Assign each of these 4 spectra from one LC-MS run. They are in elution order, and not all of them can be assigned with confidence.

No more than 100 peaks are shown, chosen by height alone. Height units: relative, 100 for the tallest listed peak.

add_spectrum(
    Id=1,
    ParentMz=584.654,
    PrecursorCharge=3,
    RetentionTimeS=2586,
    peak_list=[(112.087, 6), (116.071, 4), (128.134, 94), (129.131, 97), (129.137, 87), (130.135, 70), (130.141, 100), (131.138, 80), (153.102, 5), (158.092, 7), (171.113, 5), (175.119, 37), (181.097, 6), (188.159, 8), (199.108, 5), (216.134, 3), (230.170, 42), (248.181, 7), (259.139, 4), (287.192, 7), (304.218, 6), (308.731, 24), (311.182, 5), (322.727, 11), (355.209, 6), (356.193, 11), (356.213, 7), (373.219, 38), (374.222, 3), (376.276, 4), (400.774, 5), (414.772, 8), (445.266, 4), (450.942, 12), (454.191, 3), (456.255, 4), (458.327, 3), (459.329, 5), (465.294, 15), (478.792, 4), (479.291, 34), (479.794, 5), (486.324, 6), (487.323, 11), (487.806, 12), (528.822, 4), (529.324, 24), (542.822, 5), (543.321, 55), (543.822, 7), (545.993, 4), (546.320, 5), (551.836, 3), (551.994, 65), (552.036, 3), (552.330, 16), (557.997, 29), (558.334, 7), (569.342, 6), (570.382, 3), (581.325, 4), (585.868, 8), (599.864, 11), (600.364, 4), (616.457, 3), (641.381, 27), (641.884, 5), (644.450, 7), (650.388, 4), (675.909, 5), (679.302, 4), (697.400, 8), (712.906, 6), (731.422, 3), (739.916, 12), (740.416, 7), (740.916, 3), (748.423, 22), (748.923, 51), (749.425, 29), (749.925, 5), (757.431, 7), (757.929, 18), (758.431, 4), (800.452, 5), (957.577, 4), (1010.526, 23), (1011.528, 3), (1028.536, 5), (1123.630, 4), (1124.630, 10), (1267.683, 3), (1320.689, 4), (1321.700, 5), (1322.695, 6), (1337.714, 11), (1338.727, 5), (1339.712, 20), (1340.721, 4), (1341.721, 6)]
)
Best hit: (tmt)-GK(tmt)PSEQLT(ph)PTR
Confidence: 99%
Modified residues: a TMT 6/10/11-plex tag on the N-terminus, a TMT 6/10/11-plex tag on K2 and phosphorylation on T8
Order not shown by the fragments: P3-S4, P9-T10
Interpreted peaks:
* 175.12 = y1
* 373.22 = y3
* 287.19 = b1
* 644.45 = b2
* 322.73 = b2(2+)
* 414.77 = b4(2+)
* 957.58 = b5
* 479.29 = b5(2+)
* 543.32 = b6(2+)
* 599.86 = b7(2+)
* 158.09 = y1-NH3
* 259.14 = y2-NH3
* 355.21 = y3-H2O
* 356.19 = y3-NH3
* 456.26 = y4-H3PO4
* 569.34 = y5-H3PO4
* 697.40 = y6-H3PO4
* 1010.53 = y9-H3PO4
* 641.38 = b8-H3PO4(2+)
* 616.46 = a2
* 551.99 = precursor-H3PO4(3+)
* 171.11 = int. PT-CO
* 181.10 = int. PT-H2O
* 199.11 = int. PT
* 112.09 = imm(R-NH3)
* 230.17 = cleaved tag
* 128.13 = tag reporter
* 129.13 = tag reporter
* 129.14 = tag reporter
* 130.14 = tag reporter
* 130.14 = tag reporter
* 131.14 = tag reporter
* 374.22 = y3 13C
* 479.79 = b5(2+) 13C
* 543.82 = b6(2+) 13C
* 552.33 = precursor-H3PO4(3+) 13C
* 600.36 = b7(2+) 13C
* 641.88 = b8-H3PO4(2+) 13C
* 1011.53 = y9-H3PO4 13C

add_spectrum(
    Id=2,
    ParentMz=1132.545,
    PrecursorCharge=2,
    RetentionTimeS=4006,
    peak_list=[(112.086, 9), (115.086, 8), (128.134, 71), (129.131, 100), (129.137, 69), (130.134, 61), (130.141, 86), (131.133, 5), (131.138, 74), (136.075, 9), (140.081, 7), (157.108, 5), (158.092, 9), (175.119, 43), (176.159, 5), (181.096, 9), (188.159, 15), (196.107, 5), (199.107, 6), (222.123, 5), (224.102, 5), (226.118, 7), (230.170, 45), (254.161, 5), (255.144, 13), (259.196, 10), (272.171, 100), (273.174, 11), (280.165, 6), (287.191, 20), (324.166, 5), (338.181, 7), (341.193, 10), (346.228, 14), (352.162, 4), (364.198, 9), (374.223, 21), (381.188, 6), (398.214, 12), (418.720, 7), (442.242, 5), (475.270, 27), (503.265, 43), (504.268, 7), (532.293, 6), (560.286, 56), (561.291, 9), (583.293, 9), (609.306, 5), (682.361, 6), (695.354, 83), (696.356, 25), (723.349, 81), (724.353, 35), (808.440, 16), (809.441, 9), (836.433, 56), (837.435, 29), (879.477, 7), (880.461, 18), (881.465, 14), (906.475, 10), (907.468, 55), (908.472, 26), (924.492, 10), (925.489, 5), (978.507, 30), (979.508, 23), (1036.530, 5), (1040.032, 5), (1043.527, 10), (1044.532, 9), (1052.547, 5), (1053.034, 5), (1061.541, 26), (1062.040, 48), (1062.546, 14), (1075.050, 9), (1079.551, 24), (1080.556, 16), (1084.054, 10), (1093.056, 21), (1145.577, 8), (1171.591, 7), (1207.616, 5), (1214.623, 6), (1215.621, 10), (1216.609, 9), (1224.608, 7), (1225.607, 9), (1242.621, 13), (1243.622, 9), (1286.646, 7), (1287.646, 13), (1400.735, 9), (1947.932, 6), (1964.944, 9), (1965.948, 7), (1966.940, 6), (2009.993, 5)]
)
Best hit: (tmt)-GSEGYLAATYPTVGQTS(ph)PR
Confidence: 98%
Modified residues: a TMT 6/10/11-plex tag on the N-terminus and phosphorylation on S17
Order not shown by the fragments: P11-S17
Interpreted peaks:
* 175.12 = y1
* 272.17 = y2
* 287.19 = b1
* 374.22 = b2
* 503.27 = b3
* 560.29 = b4
* 723.35 = b5
* 836.43 = b6
* 907.47 = b7
* 978.51 = b8
* 1079.55 = b9
* 1242.62 = b10
* 157.11 = y1-H2O
* 158.09 = y1-NH3
* 254.16 = y2-H2O
* 255.14 = y2-NH3
* 341.19 = y3-H3PO4
* 442.24 = y4-H3PO4
* 924.49 = y9-H3PO4
* 1061.54 = b9-H2O
* 1224.61 = b10-H2O
* 259.20 = a1
* 346.23 = a2
* 475.27 = a3
* 532.29 = a4
* 695.35 = a5
* 808.44 = a6
* 879.48 = a7
* 1214.62 = a10
* 181.10 = int. PT-H2O
* 199.11 = int. PT
* 112.09 = imm(R-NH3)
* 136.08 = imm(Y)
* 230.17 = cleaved tag
* 128.13 = tag reporter
* 129.13 = tag reporter
* 129.14 = tag reporter
* 130.13 = tag reporter
* 130.14 = tag reporter
* 131.13 = tag reporter
* 131.14 = tag reporter
* 273.17 = y2 13C
* 504.27 = b3 13C
* 561.29 = b4 13C
* 696.36 = a5 13C
* 724.35 = b5 13C
* 809.44 = a6 13C
* 837.44 = b6 13C
* 908.47 = b7 13C
* 925.49 = y9-H3PO4 13C
* 979.51 = b8 13C
* 1062.55 = b9-H2O 13C
* 1080.56 = b9 13C
* 1225.61 = b10-H2O 13C
* 1243.62 = b10 13C

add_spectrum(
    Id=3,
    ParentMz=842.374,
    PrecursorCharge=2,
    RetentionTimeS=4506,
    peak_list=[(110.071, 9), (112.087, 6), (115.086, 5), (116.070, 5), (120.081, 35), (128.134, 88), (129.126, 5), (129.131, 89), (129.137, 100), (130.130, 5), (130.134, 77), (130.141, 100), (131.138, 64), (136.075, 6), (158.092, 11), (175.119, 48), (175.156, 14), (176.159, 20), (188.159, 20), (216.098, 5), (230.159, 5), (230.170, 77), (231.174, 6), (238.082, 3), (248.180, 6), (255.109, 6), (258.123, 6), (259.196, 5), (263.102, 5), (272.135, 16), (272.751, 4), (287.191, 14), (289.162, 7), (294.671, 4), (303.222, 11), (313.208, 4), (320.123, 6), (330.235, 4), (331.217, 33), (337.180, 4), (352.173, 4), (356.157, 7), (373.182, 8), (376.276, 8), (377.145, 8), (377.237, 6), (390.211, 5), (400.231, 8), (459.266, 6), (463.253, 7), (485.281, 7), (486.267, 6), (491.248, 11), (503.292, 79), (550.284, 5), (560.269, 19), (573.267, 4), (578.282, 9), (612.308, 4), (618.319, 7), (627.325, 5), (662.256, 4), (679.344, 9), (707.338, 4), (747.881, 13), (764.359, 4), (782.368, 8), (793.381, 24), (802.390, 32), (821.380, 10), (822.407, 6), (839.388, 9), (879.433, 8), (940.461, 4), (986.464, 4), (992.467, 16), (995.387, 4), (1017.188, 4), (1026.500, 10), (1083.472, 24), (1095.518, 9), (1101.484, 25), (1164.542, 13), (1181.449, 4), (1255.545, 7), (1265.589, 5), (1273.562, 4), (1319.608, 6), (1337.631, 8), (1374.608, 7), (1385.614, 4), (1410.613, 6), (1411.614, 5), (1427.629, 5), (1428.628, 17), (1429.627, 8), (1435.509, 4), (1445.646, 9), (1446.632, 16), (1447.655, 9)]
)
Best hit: (tmt)-TC(cam)S(ph)FGGFDLTNR
Confidence: 99%
Modified residues: a TMT 6/10/11-plex tag on the N-terminus, carbamidomethylation on C2 and phosphorylation on S3
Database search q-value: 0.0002
Order not shown by the fragments: G6-F7
Interpreted peaks:
* 175.12 = y1
* 289.16 = y2
* 390.21 = y3
* 503.29 = y4
* 618.32 = y5
* 822.41 = y7
* 879.43 = y8
* 1026.50 = y9
* 331.22 = b1
* 491.25 = b2
* 1181.45 = b8
* 158.09 = y1-NH3
* 272.14 = y2-NH3
* 373.18 = y3-NH3
* 485.28 = y4-H2O
* 486.27 = y4-NH3
* 1095.52 = y10-H3PO4
* 1255.55 = y11-H3PO4
* 560.27 = b3-H3PO4
* 707.34 = b4-H3PO4
* 764.36 = b5-H3PO4
* 821.38 = b6-H3PO4
* 1083.47 = b8-H3PO4
* 303.22 = a1
* 463.25 = a2
* 793.38 = precursor-H3PO4(2+)
* 216.10 = int. TN
* 263.10 = int. FD
* 320.12 = int. GFD
* 377.15 = int. GGFD
* 112.09 = imm(R-NH3)
* 120.08 = imm(F)
* 230.17 = cleaved tag
* 128.13 = tag reporter
* 129.13 = tag reporter
* 129.13 = tag reporter
* 129.14 = tag reporter
* 130.13 = tag reporter
* 130.13 = tag reporter
* 130.14 = tag reporter
* 131.14 = tag reporter
* 231.17 = cleaved tag 13C

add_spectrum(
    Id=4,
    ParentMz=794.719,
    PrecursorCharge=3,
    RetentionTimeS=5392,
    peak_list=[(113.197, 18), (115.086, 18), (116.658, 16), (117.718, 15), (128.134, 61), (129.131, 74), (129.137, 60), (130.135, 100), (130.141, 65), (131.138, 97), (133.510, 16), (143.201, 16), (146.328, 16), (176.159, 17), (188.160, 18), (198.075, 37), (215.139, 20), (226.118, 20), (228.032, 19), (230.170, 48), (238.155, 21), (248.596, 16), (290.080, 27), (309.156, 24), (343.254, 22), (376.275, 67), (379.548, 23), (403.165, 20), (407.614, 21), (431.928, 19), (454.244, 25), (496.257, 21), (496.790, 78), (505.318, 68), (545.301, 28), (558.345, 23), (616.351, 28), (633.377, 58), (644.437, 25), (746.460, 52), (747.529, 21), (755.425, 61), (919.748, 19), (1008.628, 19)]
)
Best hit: (tmt)-LTNS(ph)QTS(ph)LC(cam)EILQEK(tmt)
Confidence: 65%
Alternative assignments: (tmt)-LTNS(ph)QT(ph)SLC(cam)EILQEK(tmt) (confidence 20%); (tmt)-LTNSQT(ph)S(ph)LC(cam)EILQEK(tmt) (confidence 10%)
The doubt is over which residue is modified.
Interpreted peaks for the first candidate:
* 376.28 = y1
* 505.32 = y2
* 633.38 = y3
* 746.46 = y4
* 343.25 = b1
* 558.35 = b3
* 616.35 = y3-NH3
* 755.43 = b5-H3PO4
* 403.17 = int. LC(cam)E
* 230.17 = cleaved tag
* 128.13 = tag reporter
* 129.13 = tag reporter
* 129.14 = tag reporter
* 130.14 = tag reporter
* 130.14 = tag reporter
* 131.14 = tag reporter

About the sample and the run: Species of origin: Homo sapiens. Sample details: material: biliary tract cancer cells; strain: KKU-100; time: 30 min; extract: Fe(III)-IMAC phosphopeptide enrichment. Peptides were produced with trypsin as the protease. The instrument used was Q Exactive.